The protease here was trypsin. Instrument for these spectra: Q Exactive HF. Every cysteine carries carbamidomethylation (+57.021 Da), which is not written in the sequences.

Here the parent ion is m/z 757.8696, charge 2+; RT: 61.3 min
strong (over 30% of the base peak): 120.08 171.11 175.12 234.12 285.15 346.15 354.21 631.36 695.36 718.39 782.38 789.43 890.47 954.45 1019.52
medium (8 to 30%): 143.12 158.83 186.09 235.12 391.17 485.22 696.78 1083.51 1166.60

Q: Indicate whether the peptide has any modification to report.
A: Yes. What should be reported: oxidation on M12.

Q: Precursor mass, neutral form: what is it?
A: 1513.725 Da, i.e. (m/z − 1.00728) × 2.

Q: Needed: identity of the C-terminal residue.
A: Arginine (R)

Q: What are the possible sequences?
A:
1. VANFETASPLYM[Oxidation]R [near certain, 99%]

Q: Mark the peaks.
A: imm. F (120.08); a2 (143.12); b2 (171.11); y1 (175.12); b3 (285.15); y3 (485.22); y5 (695.36); y6-CH4SO (718.39); y6 (782.38); y7-CH4SO (789.43); y8-CH4SO (890.47); y9 (1083.51)

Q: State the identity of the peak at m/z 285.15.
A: That's b3 at m/z 285.15, in other words the first 3 residues (VAN), charge 1+.

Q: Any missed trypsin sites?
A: No site was missed.

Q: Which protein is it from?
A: Probable manganese-dependent inorganic pyrophosphatase (ppaC, Q04JL5, Streptococcus pneumoniae), residues 102 to 114.